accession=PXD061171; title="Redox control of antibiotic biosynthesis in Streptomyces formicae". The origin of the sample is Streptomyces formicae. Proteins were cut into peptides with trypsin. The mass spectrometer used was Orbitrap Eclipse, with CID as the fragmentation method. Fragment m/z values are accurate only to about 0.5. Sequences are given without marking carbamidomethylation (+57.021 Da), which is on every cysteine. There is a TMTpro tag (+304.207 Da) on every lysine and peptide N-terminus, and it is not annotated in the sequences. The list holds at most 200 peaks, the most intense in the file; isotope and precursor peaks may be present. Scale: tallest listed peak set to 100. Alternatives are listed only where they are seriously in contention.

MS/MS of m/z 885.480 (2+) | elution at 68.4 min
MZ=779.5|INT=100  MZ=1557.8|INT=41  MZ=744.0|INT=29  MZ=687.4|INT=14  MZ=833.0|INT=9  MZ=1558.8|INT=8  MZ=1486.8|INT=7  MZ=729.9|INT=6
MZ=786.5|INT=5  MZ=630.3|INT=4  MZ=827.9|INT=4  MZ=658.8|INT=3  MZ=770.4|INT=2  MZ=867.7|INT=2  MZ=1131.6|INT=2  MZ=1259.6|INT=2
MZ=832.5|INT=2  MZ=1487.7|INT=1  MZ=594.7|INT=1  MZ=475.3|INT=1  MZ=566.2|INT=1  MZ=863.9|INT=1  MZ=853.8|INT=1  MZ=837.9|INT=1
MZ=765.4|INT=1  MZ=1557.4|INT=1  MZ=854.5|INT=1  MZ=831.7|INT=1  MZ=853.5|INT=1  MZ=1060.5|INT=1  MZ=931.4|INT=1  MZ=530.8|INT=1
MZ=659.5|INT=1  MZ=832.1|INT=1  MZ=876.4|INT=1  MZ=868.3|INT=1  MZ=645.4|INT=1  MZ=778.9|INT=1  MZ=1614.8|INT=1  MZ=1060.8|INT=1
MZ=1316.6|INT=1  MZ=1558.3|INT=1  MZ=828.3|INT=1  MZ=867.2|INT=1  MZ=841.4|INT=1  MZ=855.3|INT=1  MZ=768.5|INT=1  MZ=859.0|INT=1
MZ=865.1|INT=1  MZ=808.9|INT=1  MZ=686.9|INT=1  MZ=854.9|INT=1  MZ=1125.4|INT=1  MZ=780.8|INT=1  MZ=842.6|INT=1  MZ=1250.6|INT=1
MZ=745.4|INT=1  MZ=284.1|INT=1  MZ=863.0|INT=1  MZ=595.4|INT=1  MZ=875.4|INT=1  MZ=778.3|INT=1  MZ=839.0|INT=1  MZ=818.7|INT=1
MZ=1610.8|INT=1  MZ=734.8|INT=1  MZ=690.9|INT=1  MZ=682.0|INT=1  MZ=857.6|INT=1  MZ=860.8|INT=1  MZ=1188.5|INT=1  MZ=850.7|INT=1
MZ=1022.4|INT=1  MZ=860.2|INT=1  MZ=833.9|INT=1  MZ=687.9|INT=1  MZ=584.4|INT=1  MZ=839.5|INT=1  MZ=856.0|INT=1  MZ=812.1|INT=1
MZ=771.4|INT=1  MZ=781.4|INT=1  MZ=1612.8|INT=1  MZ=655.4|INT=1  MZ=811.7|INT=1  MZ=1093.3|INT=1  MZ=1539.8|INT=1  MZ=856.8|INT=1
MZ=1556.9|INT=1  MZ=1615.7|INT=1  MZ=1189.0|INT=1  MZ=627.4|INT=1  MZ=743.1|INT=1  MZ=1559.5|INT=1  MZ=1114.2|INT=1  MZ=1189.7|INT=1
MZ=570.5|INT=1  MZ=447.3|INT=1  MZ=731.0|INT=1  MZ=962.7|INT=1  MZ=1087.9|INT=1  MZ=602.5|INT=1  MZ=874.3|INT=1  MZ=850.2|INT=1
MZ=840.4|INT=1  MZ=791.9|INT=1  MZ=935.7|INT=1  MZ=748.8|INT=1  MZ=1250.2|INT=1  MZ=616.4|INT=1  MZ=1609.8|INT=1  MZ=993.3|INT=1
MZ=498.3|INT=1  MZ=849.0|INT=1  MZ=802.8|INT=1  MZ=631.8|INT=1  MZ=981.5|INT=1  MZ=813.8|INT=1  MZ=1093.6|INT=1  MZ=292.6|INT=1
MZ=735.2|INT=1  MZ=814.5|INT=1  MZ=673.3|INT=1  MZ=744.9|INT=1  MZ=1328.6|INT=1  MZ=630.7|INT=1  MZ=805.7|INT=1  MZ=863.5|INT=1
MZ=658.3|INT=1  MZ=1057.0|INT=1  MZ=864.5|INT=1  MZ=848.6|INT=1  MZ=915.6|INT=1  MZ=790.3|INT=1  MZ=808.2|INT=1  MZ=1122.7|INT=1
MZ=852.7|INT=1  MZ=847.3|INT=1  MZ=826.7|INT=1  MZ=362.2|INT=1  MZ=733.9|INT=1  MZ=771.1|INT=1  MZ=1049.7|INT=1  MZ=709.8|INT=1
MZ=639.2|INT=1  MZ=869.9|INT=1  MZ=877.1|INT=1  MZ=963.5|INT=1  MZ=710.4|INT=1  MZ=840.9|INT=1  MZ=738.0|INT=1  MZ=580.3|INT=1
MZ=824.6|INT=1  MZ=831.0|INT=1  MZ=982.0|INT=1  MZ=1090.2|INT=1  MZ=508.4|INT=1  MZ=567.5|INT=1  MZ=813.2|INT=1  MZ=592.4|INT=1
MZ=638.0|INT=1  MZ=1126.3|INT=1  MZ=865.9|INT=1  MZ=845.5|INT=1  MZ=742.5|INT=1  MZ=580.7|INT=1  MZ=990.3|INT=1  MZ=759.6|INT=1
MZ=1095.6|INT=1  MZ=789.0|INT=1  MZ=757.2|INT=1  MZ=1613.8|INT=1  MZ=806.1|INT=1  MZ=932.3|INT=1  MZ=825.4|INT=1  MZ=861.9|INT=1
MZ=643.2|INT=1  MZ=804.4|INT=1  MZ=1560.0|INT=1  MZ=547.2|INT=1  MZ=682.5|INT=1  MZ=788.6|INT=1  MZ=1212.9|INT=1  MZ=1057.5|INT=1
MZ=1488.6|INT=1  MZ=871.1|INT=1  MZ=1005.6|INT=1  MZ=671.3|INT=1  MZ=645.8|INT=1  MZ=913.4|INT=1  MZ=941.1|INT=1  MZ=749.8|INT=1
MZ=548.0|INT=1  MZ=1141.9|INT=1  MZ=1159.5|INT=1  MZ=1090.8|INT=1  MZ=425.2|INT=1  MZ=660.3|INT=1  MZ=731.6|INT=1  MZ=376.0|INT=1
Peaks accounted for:
| m/z | ion |
|---|---|
| 630.3 | b10++ |
| 658.8 | b11++ |
| 687.4 | b12++ |
| 744.0 | b13++ |
| 770.4 | b14-H2O++ |
| 779.5 | b14++ |
| 827.9 | b15++ |
| 1131.6 | b8 |
| 1259.6 | b10 |
| 1486.8 | b13 |
| 1487.7 | b13 M+1 |
| 1557.8 | b14 |
Candidates:
1. AAHALYEAGAGGIAPP (near certain, 99%)
Mods: only the fixed ones
Molecular formula: C74[13C]7H125N19[15N]2O23
Calculated monoisotopic mass: 1768.9433 Da
Share of listed intensity explained: 63%
Bonds covered: 7 of 15
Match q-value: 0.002
Organism: Streptomyces formicae
Residues whose order the peaks leave open: A1-A8, G9-A10